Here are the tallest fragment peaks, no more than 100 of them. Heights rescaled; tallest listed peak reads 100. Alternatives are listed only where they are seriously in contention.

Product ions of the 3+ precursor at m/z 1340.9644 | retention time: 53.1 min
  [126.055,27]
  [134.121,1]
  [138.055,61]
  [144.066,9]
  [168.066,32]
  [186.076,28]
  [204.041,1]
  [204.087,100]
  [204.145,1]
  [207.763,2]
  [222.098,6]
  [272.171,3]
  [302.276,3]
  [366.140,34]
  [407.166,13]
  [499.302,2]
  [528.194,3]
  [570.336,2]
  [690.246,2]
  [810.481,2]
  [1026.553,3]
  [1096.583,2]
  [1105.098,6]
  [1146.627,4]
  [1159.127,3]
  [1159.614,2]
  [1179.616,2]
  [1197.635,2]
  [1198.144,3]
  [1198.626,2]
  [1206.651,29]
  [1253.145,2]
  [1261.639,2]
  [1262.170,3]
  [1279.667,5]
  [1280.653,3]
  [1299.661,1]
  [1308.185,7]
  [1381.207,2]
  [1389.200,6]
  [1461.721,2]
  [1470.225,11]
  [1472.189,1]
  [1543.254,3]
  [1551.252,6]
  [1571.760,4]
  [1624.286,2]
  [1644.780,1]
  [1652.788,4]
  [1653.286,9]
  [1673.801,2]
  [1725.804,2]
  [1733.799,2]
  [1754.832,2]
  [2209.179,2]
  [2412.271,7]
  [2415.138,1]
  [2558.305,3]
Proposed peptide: LGLGNNKITDIEN[Glycan:HexNAc5Hex4Fuc1]GSLANIPR via the M+2 peak, highly likely
Mods: an N-glycan of composition HexNAc5Hex4Fuc1 on N13
Elemental formula: C164H276N34O81
Bond coverage: 5 of 20
Protein's organism: Homo sapiens
Neutral mass: 4019.871 Da (M+2 peak)
Order taken from the database: L1-I8, T9-D10, I11-L16, N18-I19, P20-R21
Peak identities:
138.055,HexNAc fragment oxonium
144.066,HexNAc fragment oxonium
168.066,HexNAc-2H2O oxonium
186.076,HexNAc-H2O oxonium
204.087,HexNAc oxonium
272.171,y2
366.140,HexHexNAc oxonium
499.302,y4
528.194,Hex2HexNAc oxonium
570.336,y5
810.481,b8
1026.553,b10
1105.098,Y0(2+)
1206.651,Y1(2+)
1279.667,Y1+Fuc(2+)
1280.653,y12-H2O
1308.185,Y2(2+)
1381.207,Y2+Fuc(2+)
1389.200,Y3(2+)
1470.225,Y4(2+)
1551.252,Y5(2+)
2209.179,Y0
2412.271,Y1
2558.305,Y1+Fuc

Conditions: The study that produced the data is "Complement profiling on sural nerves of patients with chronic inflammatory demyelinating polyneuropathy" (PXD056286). The biological source of the sample is Homo sapiens. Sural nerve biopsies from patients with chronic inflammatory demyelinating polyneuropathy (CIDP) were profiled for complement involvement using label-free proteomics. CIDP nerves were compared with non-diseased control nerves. Recorded for this sample: material: sural nerve. Protease used: trypsin. Which instrument and fragmentation? Q Exactive HF and HCD.